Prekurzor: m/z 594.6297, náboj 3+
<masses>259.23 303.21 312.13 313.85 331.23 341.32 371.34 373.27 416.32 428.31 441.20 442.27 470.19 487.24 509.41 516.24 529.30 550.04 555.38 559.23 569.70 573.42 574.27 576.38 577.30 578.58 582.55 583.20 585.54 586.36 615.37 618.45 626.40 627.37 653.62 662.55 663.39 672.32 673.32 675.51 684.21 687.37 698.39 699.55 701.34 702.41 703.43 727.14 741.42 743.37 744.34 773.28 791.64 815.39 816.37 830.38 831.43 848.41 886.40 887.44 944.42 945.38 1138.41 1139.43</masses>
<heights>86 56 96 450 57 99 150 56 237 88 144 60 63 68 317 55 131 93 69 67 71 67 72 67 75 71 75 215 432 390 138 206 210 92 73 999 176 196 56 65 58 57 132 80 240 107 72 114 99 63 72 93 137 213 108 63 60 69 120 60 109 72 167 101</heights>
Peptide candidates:
#1 EAEEPKPMEDPIIQR (very strong, 99%)
PTMs: none | Formula: C76H124N20O27S | Calculated monoisotopic mass: 1780.8665 Da | Intensity explained: 40% | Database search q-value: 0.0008 | Order not shown by the fragments: E1-A2, P5-K6, P7-E9, Q14-R15
Annotated peaks:
y2	303.21
b3-H2O	312.13
y5++	313.85
y6++	371.34
y3	416.32
b4-H2O	441.20
b4-H2O 13C	442.27
y4	529.30
y9++	550.04
b11-H2O++	618.45
y5	626.40
y11++	662.55
y12++	727.14
y6	741.42
y13++	791.64
b10-H2O	1138.41
b10-H2O 13C	1139.43

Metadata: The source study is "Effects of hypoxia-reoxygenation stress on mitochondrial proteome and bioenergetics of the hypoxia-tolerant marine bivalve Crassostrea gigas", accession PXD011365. Organism: Magallana gigas. Sample conditions: material: gill mitochondria; extract: phosphoprotein-enriched mitochondrial proteins. The sample was digested using trypsin. Low-resolution MS/MS; allow 0.5 m/z on fragment masses.